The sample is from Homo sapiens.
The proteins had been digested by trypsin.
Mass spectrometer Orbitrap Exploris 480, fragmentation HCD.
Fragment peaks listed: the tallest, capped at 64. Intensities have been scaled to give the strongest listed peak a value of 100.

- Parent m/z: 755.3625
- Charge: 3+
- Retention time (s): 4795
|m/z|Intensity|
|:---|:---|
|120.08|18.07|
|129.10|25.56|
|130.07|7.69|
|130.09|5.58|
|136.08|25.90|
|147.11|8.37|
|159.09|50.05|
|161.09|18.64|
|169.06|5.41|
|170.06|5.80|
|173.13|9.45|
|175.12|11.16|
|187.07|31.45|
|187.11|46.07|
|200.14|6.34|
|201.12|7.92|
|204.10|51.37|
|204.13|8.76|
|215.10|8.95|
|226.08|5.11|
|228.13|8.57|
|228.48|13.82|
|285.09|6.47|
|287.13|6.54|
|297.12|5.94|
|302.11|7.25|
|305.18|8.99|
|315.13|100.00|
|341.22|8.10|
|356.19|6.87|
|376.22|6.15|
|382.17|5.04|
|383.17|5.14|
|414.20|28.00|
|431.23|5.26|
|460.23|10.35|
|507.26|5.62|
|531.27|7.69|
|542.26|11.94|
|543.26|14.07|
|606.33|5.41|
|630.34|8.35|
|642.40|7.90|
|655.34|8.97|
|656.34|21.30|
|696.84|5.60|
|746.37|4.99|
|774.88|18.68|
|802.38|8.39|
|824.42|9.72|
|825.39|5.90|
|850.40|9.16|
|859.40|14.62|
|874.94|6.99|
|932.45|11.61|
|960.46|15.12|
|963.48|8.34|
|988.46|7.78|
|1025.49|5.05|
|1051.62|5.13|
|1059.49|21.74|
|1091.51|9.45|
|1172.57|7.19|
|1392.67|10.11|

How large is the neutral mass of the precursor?
With 1.00728 as the proton mass, (m/z − 1.00728) × 3 = 2263.066 Da.

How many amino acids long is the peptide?
21 residues in total.

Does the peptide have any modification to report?
No, nothing to report.

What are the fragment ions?
159.09 immonium W; 187.11 a2+; 129.10 y1-H2O+; 1059.49 b20++; 774.88 y15++; 932.45 y18++; 1392.67 y13+; 824.42 y16++; 850.40 y8+; 305.18 y3+; 215.10 b2+; 204.13 y2+; 147.11 y1+; 963.48 y9+; 874.94 y17++; 376.22 y4+; 507.26 y5+; 696.84 y13++; 130.09 y1-NH3+; 606.33 y6+; 383.17 b3-H2O+; 1025.49 y19++; 746.37 y14++

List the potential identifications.
DVWDTVGVGDEKIEDVMATGK
Certainty: very high, 99%
Next best: none